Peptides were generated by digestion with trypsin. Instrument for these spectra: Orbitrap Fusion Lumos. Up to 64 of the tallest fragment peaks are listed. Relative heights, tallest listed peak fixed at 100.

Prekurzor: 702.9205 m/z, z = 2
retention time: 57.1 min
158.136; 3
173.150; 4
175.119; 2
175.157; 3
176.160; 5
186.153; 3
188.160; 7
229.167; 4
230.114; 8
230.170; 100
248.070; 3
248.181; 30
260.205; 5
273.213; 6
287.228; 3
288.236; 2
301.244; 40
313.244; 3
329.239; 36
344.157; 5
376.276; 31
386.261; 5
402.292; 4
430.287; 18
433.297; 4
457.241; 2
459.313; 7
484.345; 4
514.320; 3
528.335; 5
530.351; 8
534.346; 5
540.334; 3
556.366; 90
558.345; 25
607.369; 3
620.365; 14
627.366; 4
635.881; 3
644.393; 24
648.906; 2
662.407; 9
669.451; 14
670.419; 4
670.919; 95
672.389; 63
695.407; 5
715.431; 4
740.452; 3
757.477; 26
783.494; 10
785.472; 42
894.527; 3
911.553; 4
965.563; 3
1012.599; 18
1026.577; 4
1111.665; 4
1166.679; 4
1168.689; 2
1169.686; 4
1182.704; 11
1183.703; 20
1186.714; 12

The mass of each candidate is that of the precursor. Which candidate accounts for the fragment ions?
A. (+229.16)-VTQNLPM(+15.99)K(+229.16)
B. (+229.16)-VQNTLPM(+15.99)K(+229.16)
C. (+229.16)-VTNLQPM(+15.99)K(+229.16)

Best fit: A
Matched b and y ions by option: 7 for A, 5 for B and 5 for C.

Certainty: very strong, 99%
Marked peaks:
- whole tag, 230.170
- parent-64^2, 670.919
- y3-64, 556.366
- b4, 672.389
- b5, 785.472
- a1, 301.244
- b1, 329.239
- y1, 376.276
- a5, 757.477
- b3, 558.345
- a4, 644.393
- y7-64, 1012.599
- b2, 430.287
- y4-64, 669.451
- y3, 620.365
- y5-64, 783.494
- a3, 530.351
- y2-64, 459.313
- int TQN, 344.157
- a2, 402.292
- y6-64, 911.553
- b3-18, 540.334
- b7-64, 965.563
- int TQNL, 457.241